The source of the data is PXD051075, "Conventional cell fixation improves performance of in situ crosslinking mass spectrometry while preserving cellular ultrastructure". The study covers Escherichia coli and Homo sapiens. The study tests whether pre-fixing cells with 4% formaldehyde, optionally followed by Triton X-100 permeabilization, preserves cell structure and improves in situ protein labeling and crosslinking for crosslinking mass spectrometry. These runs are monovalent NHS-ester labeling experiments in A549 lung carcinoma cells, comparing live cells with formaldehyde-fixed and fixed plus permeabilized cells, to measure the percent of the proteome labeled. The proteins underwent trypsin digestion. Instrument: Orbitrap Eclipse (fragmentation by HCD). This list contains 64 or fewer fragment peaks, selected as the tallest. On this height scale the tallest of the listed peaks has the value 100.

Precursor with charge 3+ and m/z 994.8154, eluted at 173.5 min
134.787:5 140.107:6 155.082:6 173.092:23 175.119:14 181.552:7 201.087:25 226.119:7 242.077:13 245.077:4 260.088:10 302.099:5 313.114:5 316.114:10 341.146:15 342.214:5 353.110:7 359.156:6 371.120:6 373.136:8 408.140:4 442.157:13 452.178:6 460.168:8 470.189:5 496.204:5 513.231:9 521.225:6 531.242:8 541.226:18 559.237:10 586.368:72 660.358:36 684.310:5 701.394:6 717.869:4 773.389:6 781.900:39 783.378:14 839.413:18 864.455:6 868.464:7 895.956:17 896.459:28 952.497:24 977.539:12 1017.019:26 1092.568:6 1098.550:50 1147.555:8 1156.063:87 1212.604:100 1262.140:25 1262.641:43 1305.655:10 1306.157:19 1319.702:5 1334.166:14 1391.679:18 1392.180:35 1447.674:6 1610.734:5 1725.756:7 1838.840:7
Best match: AEDGSVIDYELIDQDARDLYDAGVK[Propionyl]R [90%]
PTMs: propionylation on K25
Formula: C128H200N34O48
Precursor error: -0.4 ppm
Share of listed intensity explained: 87%
Protein's organism: Homo sapiens
Order not fixed by the main ion series: A1-E2, A16-R17, A22-K25
Peaks accounted for: 173.09 -> a(2); 175.12 -> y(1); 201.09 -> b(2); 242.08 -> int(DGS-H2O); 245.08 -> int(ED); 260.09 -> int(DGS); 302.10 -> int(EDG); 316.11 -> b(3); 342.21 -> y(2)-NH3; 359.16 -> int(DGSV); 373.14 -> b(4); 408.14 -> int(DYE); 442.16 -> b(5)-H2O; 460.17 -> b(5); 521.23 -> int(IDYE); 531.24 -> a(6); 541.23 -> b(6)-H2O; 559.24 -> b(6); 586.37 -> y(5); 660.36 -> y(11) 2+; 701.39 -> y(6); 717.87 -> y(12) 2+; 773.39 -> y(13)-NH3 2+; 781.90 -> y(13) 2+; 839.41 -> y(14) 2+; 864.46 -> y(7); 895.96 -> y(15) 2+; 896.46 -> y(15) 2+ M+1; 952.50 -> y(16) 2+; 977.54 -> y(8); 1017.02 -> y(17) 2+; 1092.57 -> y(9); 1098.55 -> y(18) 2+; 1147.56 -> y(19)-NH3 2+; 1156.06 -> y(19) 2+; 1212.60 -> y(20) 2+; 1262.14 -> y(21) 2+; 1262.64 -> y(21) 2+ M+1; 1305.66 -> y(22) 2+; 1306.16 -> y(22) 2+ M+1; 1319.70 -> y(11); 1334.17 -> y(23) 2+; 1391.68 -> y(24) 2+; 1392.18 -> y(24) 2+ M+1